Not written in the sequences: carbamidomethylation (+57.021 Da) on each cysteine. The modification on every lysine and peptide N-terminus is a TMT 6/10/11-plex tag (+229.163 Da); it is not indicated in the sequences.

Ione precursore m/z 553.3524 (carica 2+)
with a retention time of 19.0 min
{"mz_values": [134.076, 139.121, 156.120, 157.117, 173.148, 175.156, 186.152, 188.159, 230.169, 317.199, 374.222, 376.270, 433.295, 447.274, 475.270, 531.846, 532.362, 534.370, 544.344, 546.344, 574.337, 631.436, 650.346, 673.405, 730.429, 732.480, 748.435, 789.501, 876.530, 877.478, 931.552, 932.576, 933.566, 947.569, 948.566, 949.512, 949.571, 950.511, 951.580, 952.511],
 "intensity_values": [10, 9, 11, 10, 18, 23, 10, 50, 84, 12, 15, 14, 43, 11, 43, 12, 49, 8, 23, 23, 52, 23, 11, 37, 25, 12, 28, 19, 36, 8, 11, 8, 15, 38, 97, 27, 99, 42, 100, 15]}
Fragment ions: 376.270 = y1+, 433.295 = y2+, 532.362 = y3+, 631.436 = y4+, 732.480 = y5+, 789.501 = y6+, 317.199 = b1+, 374.222 = b2+, 475.270 = b3+, 574.337 = b4+, 673.405 = b5+, 730.429 = b6+, 447.274 = a3+, 546.344 = a4+, 544.344 = prec-H2O++, 230.169 = whole tag
Sequence: SGTVVGK - confident
PTMs: only the fixed ones
Calculated mass: 1104.6909 Da
Precursor error: -0.5 ppm
Cleavage: one end was not made by the enzyme

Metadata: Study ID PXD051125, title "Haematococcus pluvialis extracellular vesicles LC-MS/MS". The sample: organism: Haematococcus pluvialis; material: extracellular vesicles from culture medium; treatment: high light (350 µmol/m2/s) and sodium acetate (45 mM) stress; extract: exosome protein extraction kit, tryptic peptides; method: TMT labelling, HPLC fractionation, LC-MS/MS. Proteins were cut into peptides with trypsin.